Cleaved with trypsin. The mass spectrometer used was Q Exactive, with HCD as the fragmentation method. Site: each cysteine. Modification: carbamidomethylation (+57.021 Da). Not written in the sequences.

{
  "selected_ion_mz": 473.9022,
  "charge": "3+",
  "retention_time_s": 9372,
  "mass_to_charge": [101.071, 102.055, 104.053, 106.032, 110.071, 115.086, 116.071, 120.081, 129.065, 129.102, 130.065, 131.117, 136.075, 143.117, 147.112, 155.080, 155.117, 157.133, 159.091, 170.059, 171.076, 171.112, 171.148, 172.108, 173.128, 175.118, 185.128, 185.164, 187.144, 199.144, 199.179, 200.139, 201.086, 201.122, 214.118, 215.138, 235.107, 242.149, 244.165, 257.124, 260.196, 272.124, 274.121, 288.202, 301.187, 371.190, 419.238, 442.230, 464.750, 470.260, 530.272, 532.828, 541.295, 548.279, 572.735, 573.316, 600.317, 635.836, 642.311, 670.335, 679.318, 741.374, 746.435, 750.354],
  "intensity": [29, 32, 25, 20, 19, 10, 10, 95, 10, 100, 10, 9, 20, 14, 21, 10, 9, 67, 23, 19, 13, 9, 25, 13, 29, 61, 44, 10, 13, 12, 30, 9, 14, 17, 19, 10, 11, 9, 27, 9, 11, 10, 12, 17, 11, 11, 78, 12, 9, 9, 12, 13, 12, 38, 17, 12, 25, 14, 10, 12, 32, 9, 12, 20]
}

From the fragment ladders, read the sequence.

Given a precursor m/z of 473.9022 and a charge of 3+, the neutral mass equals 1418.685 Da.

For the y series, read from the C-terminus and start from water plus a proton (19.018):
y1 175.118: +156.100 = R
y3 419.238: +244.120 = a gap that fits F + P, or L/I + M (order open)
y4 548.279: +129.041 = E
y5 679.318: +131.039 = M
y6 750.354: +71.036 = A
End of the y ladder to MH+: 669.34 = an unassigned stretch

b ladder from the N-terminus, baseline proton = 1.007:
b2 199.144: +198.137 = tentatively V + V
b ion 470.260: +271.116 = a gap that fits D + R (order open)
b ion 541.295: +71.035 = A
b ion 670.335: +129.040 = E
b ion 741.374: +71.039 = A

These singly charged ions give only part of the sequence: {198.137}{271.116}AEAME{244.120}R.

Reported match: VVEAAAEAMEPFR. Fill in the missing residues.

The gap of 198.137 is VV, calculated 198.137.
The gap of 271.116 is EAA, calculated 271.117.
The gap of 244.120 is PF, calculated 244.121.
Peptide mass: 1418.686 Da (calculated).

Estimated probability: 99%
Interpreted peaks: 102.055 [Imm-E], 104.053 [Imm-M], 120.081 [Imm-F], 171.148 [a2], 175.118 [y1], 199.144 [b2], 214.118 [internal AAA], 272.124 [internal EAA], 371.190 [internal VEAA], 419.238 [y3], 470.260 [b5], 530.272 [y4-18], 541.295 [b6], 548.279 [y4], 670.335 [b7], 679.318 [y5], 741.374 [b8], 750.354 [y6]